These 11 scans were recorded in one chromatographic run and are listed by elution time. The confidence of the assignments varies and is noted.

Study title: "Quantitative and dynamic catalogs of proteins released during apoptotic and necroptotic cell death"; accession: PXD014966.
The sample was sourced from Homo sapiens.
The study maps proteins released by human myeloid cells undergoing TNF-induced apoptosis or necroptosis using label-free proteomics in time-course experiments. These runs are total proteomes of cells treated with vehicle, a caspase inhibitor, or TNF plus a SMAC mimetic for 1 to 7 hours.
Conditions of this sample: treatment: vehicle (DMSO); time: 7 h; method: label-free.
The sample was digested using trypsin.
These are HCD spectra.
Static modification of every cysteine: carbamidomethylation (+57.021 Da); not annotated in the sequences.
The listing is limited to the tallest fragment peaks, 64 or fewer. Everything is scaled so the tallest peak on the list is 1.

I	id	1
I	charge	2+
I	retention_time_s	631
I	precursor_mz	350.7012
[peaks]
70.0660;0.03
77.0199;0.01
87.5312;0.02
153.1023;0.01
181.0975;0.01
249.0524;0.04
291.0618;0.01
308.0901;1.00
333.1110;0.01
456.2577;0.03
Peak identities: no ion series assigned
Peptide: none found
Measured neutral mass: 699.388 Da

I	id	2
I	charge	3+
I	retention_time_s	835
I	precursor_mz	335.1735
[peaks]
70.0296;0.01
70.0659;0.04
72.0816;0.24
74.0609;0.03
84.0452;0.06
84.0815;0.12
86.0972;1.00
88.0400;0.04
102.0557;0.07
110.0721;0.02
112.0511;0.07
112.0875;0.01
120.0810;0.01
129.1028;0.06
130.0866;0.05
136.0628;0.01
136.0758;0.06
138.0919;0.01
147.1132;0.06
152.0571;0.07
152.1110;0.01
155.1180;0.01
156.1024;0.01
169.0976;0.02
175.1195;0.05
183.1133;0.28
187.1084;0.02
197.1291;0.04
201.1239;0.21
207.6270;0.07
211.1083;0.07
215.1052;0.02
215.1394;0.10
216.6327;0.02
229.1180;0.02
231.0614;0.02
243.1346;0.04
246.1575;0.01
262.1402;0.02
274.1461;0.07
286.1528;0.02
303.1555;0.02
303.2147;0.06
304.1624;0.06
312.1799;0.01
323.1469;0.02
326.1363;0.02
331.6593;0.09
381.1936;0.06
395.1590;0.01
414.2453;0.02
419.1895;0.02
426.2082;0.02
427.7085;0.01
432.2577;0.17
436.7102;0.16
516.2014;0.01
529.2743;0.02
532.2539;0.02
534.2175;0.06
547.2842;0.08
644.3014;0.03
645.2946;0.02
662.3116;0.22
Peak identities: no ion series assigned
Peptide: unidentified
Measured neutral mass: 1002.499 Da

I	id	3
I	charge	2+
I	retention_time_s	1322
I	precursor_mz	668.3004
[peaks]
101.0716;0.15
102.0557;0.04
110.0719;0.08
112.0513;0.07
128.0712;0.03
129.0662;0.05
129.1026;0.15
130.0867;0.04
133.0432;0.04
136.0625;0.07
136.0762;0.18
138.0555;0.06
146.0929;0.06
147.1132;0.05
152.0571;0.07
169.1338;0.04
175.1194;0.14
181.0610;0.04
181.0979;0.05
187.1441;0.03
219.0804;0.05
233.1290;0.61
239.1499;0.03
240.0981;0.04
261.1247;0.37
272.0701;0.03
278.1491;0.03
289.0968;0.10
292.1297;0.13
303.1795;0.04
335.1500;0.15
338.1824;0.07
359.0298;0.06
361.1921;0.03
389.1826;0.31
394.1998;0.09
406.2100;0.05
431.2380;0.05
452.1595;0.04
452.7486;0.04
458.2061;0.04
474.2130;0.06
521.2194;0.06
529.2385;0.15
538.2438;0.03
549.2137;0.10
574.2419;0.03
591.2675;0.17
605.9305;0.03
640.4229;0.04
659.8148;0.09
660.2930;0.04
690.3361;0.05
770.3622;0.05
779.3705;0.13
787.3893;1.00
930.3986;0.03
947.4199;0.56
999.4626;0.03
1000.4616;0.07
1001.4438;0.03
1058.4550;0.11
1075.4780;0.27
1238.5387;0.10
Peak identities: no ion series assigned
Peptide: no reliable match
Measured neutral mass: 1334.586 Da

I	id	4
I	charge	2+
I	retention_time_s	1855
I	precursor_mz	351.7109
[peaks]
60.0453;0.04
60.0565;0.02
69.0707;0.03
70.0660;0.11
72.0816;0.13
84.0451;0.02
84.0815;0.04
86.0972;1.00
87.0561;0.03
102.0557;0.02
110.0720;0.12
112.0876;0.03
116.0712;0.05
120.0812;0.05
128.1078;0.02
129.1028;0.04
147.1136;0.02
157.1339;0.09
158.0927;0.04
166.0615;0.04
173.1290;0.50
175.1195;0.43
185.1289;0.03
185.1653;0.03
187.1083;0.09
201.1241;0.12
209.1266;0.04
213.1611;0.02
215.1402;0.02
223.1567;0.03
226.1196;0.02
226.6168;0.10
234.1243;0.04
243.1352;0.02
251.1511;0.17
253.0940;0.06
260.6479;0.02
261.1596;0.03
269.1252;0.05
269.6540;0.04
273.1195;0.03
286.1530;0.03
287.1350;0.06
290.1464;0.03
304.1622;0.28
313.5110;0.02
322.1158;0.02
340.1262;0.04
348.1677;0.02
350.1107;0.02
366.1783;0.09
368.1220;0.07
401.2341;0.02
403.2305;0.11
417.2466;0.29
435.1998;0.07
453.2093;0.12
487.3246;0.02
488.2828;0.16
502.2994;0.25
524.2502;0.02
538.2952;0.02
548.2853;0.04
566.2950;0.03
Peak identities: no ion series assigned
Peptide: not identified
Measured neutral mass: 701.407 Da
Several fragments fit a peptide of similar m/z: LHDSLAIER/3 at m/z 351.86, with 175.1195 is y1; 251.1511 is b2; 304.1622 is y2; 366.1783 is b3; 417.2466 is y3; 453.2093 is b4; 488.2828 is y4; 566.2950 is b5

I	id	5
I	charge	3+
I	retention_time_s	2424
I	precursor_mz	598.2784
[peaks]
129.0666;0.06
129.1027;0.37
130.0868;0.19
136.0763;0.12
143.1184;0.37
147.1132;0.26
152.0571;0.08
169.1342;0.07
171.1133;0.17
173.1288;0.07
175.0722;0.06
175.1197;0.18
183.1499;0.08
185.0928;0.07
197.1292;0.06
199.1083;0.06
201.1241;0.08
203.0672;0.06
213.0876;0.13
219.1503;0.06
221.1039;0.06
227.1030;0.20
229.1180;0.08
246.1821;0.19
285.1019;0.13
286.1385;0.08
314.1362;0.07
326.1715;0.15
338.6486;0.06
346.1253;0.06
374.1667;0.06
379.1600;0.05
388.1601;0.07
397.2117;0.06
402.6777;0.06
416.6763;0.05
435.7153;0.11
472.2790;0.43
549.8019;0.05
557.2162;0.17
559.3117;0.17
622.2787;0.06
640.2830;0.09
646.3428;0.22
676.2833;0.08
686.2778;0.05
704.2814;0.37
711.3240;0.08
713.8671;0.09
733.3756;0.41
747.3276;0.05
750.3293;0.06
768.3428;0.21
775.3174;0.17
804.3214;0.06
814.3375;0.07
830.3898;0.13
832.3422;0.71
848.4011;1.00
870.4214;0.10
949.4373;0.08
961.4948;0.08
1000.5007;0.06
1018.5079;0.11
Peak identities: no ion series assigned
Peptide: unknown
Measured neutral mass: 1791.813 Da

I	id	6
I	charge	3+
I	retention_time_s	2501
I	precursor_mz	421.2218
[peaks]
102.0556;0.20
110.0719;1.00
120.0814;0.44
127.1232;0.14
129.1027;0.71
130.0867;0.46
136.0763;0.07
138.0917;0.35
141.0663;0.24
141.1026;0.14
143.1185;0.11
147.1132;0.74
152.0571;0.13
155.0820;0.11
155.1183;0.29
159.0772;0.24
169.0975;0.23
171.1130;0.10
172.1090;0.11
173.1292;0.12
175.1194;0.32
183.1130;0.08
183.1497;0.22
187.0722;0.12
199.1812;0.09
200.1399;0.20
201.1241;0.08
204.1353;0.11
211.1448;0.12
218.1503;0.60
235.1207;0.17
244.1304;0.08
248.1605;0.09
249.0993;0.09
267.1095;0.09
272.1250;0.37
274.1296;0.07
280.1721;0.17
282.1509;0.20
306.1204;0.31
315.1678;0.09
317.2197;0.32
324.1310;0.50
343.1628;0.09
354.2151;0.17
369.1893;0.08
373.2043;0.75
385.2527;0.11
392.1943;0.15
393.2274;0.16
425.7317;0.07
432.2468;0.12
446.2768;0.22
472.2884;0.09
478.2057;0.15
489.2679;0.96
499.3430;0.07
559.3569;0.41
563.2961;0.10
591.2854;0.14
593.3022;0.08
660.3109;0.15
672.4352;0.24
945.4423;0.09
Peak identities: no ion series assigned
Peptide: unassigned
Measured neutral mass: 1260.644 Da

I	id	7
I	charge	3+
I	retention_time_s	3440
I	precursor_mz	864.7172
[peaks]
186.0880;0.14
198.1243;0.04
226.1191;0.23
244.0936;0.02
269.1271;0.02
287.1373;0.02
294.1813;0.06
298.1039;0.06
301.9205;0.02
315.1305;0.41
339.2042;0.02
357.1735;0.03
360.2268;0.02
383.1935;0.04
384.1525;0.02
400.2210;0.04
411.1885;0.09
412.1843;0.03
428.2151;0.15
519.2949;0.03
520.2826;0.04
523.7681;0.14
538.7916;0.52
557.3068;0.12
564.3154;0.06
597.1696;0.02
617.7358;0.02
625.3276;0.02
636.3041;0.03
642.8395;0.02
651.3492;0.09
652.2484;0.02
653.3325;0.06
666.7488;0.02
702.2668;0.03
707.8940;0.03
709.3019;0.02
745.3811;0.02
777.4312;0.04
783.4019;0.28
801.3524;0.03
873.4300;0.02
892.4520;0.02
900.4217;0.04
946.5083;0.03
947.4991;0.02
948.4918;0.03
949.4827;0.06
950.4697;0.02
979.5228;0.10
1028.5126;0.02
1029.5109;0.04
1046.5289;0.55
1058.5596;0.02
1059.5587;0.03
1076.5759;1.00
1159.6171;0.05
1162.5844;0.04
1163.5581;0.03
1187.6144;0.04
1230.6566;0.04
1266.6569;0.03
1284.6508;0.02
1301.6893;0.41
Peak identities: no ion series assigned
Peptide: no reliable match
Measured neutral mass: 2591.130 Da

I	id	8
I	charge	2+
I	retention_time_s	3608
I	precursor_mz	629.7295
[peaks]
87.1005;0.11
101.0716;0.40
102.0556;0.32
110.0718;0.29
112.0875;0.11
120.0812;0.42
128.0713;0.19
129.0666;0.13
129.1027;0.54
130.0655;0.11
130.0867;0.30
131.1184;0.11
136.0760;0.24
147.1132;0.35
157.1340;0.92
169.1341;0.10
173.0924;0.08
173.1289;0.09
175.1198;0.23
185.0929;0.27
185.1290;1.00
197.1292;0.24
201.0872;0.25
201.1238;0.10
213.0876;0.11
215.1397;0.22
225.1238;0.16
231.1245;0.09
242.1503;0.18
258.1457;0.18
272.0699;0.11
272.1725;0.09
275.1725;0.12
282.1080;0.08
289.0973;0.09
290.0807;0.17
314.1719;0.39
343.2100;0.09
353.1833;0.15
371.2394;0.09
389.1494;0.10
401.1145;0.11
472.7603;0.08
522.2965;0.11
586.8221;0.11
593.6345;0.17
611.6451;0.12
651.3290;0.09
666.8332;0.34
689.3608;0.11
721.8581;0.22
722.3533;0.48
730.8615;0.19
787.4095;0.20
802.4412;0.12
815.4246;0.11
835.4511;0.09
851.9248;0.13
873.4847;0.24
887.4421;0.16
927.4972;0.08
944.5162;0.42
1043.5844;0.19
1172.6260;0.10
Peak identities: no ion series assigned
Peptide: no confident match
Measured neutral mass: 1257.444 Da
Several fragments fit a peptide of similar m/z: LAELQCEVAALREEQK/3 at m/z 629.66, with 147.1132 is y1; 185.1290 is b2; 275.1725 is y2; 314.1719 is b3; 689.3608 is y5; 802.4412 is y6; 873.4847 is y7; 944.5162 is y8; 1043.5844 is y9; 1172.6260 is y10

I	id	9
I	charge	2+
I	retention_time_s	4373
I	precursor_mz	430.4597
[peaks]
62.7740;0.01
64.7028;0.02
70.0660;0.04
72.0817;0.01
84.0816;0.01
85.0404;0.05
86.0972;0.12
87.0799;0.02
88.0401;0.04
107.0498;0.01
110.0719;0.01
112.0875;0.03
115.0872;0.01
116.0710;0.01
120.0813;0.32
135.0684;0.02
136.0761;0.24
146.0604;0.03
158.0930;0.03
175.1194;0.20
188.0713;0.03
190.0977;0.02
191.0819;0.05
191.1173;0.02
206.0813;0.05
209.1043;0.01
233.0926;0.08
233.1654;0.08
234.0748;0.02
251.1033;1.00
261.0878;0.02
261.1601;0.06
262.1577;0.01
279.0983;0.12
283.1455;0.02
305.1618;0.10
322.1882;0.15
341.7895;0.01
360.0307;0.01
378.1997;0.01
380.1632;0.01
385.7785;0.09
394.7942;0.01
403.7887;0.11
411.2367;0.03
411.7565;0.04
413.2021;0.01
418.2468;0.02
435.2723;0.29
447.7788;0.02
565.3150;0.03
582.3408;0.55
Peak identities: no ion series assigned
Peptide: not identified
Measured neutral mass: 858.905 Da

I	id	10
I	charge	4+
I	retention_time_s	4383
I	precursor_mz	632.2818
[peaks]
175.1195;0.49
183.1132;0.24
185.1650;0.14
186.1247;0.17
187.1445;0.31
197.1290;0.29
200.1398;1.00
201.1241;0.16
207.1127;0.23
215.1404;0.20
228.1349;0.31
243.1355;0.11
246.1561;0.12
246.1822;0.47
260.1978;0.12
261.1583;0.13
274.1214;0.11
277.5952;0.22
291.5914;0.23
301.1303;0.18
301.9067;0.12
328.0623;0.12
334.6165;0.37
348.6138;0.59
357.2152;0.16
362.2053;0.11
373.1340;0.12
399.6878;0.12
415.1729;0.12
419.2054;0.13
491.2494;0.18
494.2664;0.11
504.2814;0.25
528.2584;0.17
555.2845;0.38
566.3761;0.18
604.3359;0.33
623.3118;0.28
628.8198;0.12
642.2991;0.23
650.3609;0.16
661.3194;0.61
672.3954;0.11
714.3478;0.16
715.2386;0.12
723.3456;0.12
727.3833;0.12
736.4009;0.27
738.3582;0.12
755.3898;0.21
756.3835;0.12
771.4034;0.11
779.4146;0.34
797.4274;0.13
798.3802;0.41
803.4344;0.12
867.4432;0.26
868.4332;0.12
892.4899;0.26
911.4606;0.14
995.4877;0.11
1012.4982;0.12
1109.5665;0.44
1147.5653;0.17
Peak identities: no ion series assigned
Peptide: unknown
Measured neutral mass: 2525.098 Da

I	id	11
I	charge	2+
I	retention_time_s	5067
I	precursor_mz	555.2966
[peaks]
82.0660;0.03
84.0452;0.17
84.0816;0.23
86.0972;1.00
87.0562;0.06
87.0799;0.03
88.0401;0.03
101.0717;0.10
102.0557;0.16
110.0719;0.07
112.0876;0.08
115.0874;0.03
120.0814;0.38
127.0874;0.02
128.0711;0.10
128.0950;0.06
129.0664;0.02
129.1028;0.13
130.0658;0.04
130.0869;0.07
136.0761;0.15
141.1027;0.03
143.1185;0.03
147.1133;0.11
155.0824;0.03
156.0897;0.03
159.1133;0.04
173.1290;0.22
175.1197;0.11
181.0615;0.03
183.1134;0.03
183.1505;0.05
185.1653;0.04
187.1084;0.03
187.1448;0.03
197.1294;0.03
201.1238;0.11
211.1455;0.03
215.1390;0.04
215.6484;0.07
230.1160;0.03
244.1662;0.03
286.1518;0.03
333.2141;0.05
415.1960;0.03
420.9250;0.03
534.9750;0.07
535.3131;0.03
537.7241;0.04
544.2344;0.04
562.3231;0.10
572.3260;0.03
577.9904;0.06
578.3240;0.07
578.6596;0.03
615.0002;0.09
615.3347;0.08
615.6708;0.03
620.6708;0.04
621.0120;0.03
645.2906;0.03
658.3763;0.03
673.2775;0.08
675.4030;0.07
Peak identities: no ion series assigned
Peptide: unidentified
Measured neutral mass: 1108.579 Da